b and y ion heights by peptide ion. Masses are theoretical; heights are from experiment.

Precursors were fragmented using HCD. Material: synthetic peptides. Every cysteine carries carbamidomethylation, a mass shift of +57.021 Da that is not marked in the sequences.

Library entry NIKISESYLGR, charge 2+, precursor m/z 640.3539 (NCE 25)
175.119 2 "y1"
228.134 25 "b2"
232.140 4 "y2"
345.224 3 "y3"
356.229 12 "b3"
469.313 33 "b4"
508.288 3 "y4"
526.790 100 "y9++"
556.345 5 "b5"
583.332 11 "y10++"
595.320 12 "y5"
685.388 3 "b6"
724.362 10 "y6"
772.420 1 "b7"
811.394 77 "y7"
924.479 77 "y8"
1048.567 1 "b9"
1052.573 39 "y9"
1105.589 1 "b10"

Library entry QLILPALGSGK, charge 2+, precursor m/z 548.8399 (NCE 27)
147.113 1 "y1"
204.134 1 "y2"
242.150 16 "b2"
291.166 1 "y3"
315.184 10 "y7++"
348.188 5 "y4"
355.234 12 "b3"
371.727 6 "y8++"
428.269 1 "y9++"
461.272 4 "y5"
468.318 2 "b4"
532.309 3 "y6"
565.371 1 "b5"
629.362 100 "y7"
636.408 1 "b6"
742.446 28 "y8"
855.530 34 "y9"
950.567 1 "b10"
968.614 2 "y10"

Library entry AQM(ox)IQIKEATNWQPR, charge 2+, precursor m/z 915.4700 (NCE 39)
175.119 46 "y1"
200.103 100 "b2"
272.172 39 "y2"
347.138 59 "b3"
400.230 10 "y3"
460.222 13 "b4"
565.291 6 "y9++"
586.310 12 "y4"
700.353 13 "y5"
801.400 20 "y6"
872.437 55 "y7"
1001.480 66 "y8"
1129.575 81 "y9"
1130.587 46 "b10"
1242.659 43 "y10"
1370.718 35 "y11"
1483.802 16 "y12"